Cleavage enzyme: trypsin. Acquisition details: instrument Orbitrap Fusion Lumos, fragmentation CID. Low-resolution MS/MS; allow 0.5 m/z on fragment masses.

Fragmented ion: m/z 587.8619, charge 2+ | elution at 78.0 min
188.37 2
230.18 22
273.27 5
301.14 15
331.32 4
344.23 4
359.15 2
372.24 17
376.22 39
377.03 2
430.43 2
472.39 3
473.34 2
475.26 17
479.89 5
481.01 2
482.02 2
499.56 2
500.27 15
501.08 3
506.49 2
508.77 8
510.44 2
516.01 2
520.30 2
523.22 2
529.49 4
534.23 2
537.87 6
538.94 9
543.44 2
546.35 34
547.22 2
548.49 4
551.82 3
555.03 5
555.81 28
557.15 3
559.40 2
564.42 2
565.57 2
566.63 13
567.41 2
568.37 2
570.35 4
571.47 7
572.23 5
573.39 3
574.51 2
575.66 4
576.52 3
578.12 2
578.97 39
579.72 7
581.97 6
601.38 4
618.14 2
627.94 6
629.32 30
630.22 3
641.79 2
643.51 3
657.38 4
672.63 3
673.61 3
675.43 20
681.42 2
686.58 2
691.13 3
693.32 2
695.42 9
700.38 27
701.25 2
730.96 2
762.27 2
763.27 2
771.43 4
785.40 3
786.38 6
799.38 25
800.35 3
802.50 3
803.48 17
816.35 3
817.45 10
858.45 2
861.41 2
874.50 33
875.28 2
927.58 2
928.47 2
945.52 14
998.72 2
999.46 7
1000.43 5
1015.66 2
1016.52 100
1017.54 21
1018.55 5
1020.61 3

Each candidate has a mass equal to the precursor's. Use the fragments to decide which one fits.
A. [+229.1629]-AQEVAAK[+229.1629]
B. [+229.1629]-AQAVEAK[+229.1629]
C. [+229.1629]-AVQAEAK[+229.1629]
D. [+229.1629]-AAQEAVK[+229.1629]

Candidate D: [+229.1629]-AAQEAVK[+229.1629]. Ion types: b and y; matched: 5 for A, 7 for B, 5 for C and 12 for D.

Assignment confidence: 99%
Identified fragments:
ion	m/z
y1	376.22
y2	475.26
y3	546.35
y4	675.43
y5	803.48
y6	874.50
b1	301.14
b2	372.24
b3	500.27
b4	629.32
b5	700.38
b6	799.38
y4-18	657.38
y5-18	785.40
a1	273.27
a2	344.23
a6	771.43
precursor-18^2+	578.97
y1 M+1	377.03
b3 M+1	501.08
y3 M+1	547.22
b4 M+1	630.22
b5 M+1	701.25
b6 M+1	800.35